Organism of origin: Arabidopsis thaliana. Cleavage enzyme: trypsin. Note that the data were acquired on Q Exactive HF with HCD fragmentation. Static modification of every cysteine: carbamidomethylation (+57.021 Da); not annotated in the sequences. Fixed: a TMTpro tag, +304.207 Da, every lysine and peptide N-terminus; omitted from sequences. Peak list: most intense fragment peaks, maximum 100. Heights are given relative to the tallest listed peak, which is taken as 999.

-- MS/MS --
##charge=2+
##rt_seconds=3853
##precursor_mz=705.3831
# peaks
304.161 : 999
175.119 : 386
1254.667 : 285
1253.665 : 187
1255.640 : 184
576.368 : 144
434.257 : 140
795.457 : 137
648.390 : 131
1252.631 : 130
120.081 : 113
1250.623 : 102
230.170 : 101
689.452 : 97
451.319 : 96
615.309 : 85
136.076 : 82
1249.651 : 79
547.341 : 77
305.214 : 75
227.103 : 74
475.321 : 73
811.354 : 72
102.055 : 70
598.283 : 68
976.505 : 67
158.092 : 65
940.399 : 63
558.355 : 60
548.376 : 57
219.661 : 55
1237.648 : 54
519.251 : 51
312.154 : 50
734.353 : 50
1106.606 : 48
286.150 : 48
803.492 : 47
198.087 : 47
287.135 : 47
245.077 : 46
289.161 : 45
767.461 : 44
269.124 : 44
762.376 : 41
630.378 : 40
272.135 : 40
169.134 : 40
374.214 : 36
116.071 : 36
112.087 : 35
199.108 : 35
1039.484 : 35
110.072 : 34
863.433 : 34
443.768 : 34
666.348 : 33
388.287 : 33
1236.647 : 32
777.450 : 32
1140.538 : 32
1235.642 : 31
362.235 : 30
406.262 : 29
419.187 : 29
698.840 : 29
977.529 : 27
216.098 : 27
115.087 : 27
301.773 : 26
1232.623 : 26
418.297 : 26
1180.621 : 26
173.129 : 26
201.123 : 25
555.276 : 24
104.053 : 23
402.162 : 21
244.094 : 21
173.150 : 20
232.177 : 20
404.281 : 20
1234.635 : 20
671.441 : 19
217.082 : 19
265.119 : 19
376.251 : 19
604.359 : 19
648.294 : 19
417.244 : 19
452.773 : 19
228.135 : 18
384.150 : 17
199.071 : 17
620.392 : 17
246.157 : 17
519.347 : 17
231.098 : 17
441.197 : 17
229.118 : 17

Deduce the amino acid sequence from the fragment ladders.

The precursor m/z of 705.3831 at charge 2+ translates to a neutral mass of 1408.752 Da.

Stepping through the y ions from the C-terminus, beginning from water plus a proton (19.018):
y1 175.119: +156.101 = R
y2 304.161: +129.042 = E
y3 419.187: +115.026 = D
y5 615.309: +196.122 = a gap, perhaps P + V
y6 762.376: +147.067 = F
y7 863.433: +101.057 = T
y8 976.505: +113.072 = L/I
What remains between the final y ion and the whole peptide (MH+)? 433.25 = E with the terminal +304.21

b ions: N-terminus first, starting mass one proton (1.007):
b1 434.257: +433.250 = E with the terminal +304.21
b2 547.341: +113.084 = L/I
b3 648.390: +101.049 = T
b4 795.457: +147.067 = F
b ion 1106.606: +311.149 = a gap (residues unknown)
b ion 1235.642: +129.036 = E
End of the b ladder to MH+ - H2O: 156.11 = R

The steps fix ELTF<196.122>DER, where a mass stands for residues that they leave open. L is written for L/I.

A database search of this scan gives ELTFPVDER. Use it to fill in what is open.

196.122 = PV (calculated 196.121)
Peptide mass: 1408.752 Da (calculated).

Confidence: 0.99
Fragment matches: immonium E 102.055, immonium R-NH3 112.087, immonium F 120.081, y1-NH3+ 158.092, y1+ 175.119, int(DE-CO) 217.082, int(DE) 245.077, y2-H2O+ 286.150, y2-NH3+ 287.135, y2+ 304.161, whole tag 305.214, int(PVD) 312.154, y3-NH3+ 402.162, a1+ 406.262, y3+ 419.187, b1+ 434.257, int(PVDE) 441.197, a2+ 519.347, b2+ 547.341, y5-NH3+ 598.283, y5+ 615.309, a3+ 620.392, b3-H2O+ 630.378, b3+ 648.390, y6+ 762.376, a4+ 767.461, b4-H2O+ 777.450, b4+ 795.457, y7+ 863.433, y8+ 976.505, b7+ 1106.606, b8+ 1235.642, b8+ iso1 1236.647
Apparently also in the isolation window: GITINTATVEYETENR, 3+, precursor 705.70. Ions: y2+ 289.161, b2+ 475.321, y4+ 519.251, b3+ 576.368, y5+ 648.294, b4+ 689.452, b5+ 803.492, y6+ 811.354, y7+ 940.399